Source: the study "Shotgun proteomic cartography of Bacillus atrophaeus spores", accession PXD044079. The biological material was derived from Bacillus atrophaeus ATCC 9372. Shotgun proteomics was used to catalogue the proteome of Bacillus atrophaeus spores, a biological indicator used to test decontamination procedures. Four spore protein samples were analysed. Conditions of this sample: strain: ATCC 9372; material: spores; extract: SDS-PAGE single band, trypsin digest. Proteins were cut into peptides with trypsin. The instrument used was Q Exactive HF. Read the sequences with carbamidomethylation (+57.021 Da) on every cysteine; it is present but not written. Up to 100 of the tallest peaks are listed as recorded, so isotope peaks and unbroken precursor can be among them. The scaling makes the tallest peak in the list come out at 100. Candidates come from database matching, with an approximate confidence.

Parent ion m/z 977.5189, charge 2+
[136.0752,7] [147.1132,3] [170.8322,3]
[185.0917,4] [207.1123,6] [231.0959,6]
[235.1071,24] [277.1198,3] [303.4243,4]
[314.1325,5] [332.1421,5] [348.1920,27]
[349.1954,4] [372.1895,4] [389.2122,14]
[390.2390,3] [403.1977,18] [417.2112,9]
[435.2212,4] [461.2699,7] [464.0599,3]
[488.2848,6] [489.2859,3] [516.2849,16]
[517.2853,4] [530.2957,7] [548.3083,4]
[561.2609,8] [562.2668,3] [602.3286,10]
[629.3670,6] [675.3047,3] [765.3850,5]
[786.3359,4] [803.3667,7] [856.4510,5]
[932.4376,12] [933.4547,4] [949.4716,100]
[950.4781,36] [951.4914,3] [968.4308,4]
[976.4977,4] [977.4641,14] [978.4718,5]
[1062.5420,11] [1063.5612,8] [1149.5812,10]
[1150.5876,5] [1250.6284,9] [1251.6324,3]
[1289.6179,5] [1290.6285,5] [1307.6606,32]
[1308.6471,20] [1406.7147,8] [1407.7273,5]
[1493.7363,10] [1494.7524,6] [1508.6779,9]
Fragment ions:
y1 +K: 147.1132
y3 +NQ: 389.2122
y4 +V: 488.2848
y5 +N: 602.3286
y6 +Y: 765.3850
y8 +PS: 949.4716
y9 +I: 1062.5420
y10 +S: 1149.5812
y11 +T: 1250.6284
y12 +G: 1307.6606
y13 +V: 1406.7147
y14 +S: 1493.7363
b2 +AY: 235.1071
b3 +I: 348.1920
b4 +L: 461.2699
b5 +S: 548.3083
y3-NH3: 372.1895
y8-NH3: 932.4376
y12-H2O: 1289.6179
b5-H2O: 530.2957
b6-H2O: 629.3670
a2: 207.1123
internal PS: 185.0917
internal YIL: 390.2390
internal PSYNV: 561.2609
internal PSYNVN: 675.3047
Y immonium: 136.0752
b3 isotope: 349.1954
y4 isotope: 489.2859
internal PSYNV isotope: 562.2668
y8 isotope: 950.4781
y10 isotope: 1150.5876
y11 isotope: 1251.6324
y12-H2O isotope: 1290.6285
y13 isotope: 1407.7273
y14 isotope: 1494.7524
Sequence: AYILSVGTSIPSYNVNQK
Certainty: confident, 99%
Also possible: n/a
PTMs: none; Formula: C88H140N22O28; Precursor mass error: +1.3 ppm; Bonds covered: 14 of 17; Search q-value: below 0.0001; Protein: Terpene family molecule synthase (BATR1942_08880, A0ABM5LY68); Measured neutral mass: 1953.023 Da